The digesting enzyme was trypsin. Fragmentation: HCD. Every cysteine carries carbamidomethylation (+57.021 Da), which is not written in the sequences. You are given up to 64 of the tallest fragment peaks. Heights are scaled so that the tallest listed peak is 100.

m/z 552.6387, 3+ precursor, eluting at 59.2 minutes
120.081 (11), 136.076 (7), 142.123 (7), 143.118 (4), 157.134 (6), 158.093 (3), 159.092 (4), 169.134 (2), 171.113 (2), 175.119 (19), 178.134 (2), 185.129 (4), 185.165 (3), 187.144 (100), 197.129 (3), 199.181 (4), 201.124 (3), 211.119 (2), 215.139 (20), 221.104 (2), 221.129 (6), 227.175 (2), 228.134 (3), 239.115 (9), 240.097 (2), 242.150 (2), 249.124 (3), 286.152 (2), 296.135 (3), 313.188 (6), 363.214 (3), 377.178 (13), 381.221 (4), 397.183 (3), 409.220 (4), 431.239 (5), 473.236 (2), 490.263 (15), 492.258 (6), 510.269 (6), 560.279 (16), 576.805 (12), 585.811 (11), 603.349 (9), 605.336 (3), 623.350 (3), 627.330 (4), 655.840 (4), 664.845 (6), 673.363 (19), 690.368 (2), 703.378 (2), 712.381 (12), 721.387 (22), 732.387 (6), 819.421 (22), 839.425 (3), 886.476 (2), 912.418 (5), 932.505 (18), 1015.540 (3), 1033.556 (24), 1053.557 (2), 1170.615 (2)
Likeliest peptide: TILGTHTLSEILSDR
P(correct): 0.99
Chemical formula: C71H122N20O25
Calculated monoisotopic mass: 1654.8890 Da
Cleavages seen: 11 of 14
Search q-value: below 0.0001
Residues whose order the peaks leave open: T1-I2, G4-T5, S13-D14
Matched peaks: y1 175.119, y3 377.178, y4 490.263, y5 603.349, y6 732.387, y7 819.421, y8 932.505, y9 1033.556, y10 1170.615, y10^2 585.811, y12^2 664.845, y13^2 721.387, b2 215.139, b6 623.350, b10 1053.557, y1-NH3 158.093, y4-NH3 473.236, y9-H2O 1015.540, y10-H2O^2 576.805, y11-H2O^2 627.330, y12-H2O^2 655.840, y13-H2O^2 712.381, b2-H2O 197.129, b6-H2O 605.336, a2 187.144, internal LG-CO 143.118, internal LG 171.113, internal IL-CO 199.181, internal LS 201.124, internal TH-CO 211.119, internal TH-H2O 221.104, internal IL 227.175, internal TH 239.115, internal GTH 296.135, internal GTHT 397.183, internal LGTH 409.220